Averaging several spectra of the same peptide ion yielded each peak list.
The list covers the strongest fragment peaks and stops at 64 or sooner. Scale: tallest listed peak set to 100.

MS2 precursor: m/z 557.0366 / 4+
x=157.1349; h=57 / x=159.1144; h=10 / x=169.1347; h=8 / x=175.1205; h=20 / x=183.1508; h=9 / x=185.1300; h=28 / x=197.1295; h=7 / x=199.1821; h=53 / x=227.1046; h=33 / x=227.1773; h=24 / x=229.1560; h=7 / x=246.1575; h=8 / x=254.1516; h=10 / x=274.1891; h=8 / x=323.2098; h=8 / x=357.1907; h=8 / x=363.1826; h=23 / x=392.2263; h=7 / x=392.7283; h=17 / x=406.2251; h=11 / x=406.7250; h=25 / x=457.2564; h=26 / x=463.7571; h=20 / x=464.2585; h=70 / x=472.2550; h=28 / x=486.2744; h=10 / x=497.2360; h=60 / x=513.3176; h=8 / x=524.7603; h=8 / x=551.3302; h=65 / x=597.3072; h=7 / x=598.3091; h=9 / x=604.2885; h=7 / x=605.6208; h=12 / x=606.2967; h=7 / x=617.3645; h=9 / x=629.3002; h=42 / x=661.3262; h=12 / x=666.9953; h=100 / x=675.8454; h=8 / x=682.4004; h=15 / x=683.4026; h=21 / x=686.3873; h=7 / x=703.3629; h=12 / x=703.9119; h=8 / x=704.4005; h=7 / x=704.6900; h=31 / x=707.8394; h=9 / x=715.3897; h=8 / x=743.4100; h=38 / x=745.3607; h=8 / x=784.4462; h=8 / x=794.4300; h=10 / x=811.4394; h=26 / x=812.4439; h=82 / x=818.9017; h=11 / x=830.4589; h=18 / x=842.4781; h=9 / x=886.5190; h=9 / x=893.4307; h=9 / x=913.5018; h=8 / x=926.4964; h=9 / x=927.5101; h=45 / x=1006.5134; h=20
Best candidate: LLLAQGRHEVDFPRDN[Deamidated]GMR
Posterior probability: 0.90
Other possibilities: none close
PTMs: deamidation on N16
Molecular formula: C95H153N31O29S
Explained intensity: 28%
Cleavages seen: 8 of 18
Residues whose order the peaks leave open: Q5-E9, V10-D11, F12-N16, G17-M18
Assignments: y17+++ 667.00, y8++ 497.24, a2+ 199.18, y16+++ 629.30, y18+++ 704.69, b2+ 227.18, y3+ 363.18, y1+ 175.12, y15+++ 605.62, y10++ 604.29

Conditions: Organism(s): Escherichia coli. Fragmentation was done with HCD.